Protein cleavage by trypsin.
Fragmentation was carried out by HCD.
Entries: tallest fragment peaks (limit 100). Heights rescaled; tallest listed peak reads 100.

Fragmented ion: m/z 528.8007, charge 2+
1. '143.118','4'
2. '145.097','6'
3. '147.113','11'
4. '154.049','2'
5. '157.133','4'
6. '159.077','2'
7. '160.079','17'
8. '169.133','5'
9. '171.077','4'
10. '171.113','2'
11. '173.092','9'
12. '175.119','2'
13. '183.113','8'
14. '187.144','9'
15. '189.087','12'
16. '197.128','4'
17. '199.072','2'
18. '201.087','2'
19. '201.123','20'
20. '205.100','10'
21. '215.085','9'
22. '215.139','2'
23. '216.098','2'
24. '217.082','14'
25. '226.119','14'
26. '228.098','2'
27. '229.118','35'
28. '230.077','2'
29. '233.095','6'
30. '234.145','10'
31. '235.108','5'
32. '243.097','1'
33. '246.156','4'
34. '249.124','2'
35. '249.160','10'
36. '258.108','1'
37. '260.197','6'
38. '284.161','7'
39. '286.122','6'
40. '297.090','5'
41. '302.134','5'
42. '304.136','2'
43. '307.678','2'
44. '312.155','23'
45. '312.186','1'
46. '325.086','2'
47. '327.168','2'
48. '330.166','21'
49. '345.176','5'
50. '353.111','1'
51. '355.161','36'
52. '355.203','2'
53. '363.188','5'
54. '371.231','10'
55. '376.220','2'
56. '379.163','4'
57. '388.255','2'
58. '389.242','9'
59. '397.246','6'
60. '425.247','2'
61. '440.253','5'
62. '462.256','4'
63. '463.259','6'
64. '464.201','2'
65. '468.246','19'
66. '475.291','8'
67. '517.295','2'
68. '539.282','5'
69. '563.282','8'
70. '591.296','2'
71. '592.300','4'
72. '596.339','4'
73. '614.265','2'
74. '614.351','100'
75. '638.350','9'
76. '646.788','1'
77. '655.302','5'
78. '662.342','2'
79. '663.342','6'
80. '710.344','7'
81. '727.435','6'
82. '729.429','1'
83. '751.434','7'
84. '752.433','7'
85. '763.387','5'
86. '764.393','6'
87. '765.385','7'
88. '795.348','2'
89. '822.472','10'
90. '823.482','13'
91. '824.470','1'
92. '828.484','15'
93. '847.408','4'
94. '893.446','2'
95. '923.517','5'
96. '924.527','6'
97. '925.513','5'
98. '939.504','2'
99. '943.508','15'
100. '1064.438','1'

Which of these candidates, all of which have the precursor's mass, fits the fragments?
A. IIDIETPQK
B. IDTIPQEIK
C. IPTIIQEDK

B, sequence IDTIPQEIK. Count of matched b and y ions: 2 for A, 11 for B and 3 for C.

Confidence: 0.99
Peak identities: 147.113: y1, 201.123: a2, 229.118: b2, 260.197: y2, 307.678: y5^2+, 312.155: b3-18, 330.166: b3, 355.161: int PQE, 371.231: y3-18, 389.242: y3, 440.253: int TIPQ, 468.246: int IPQE, 517.295: y4, 596.339: y5-18, 614.351: y5, 727.435: y6, 828.484: y7, 943.508: y8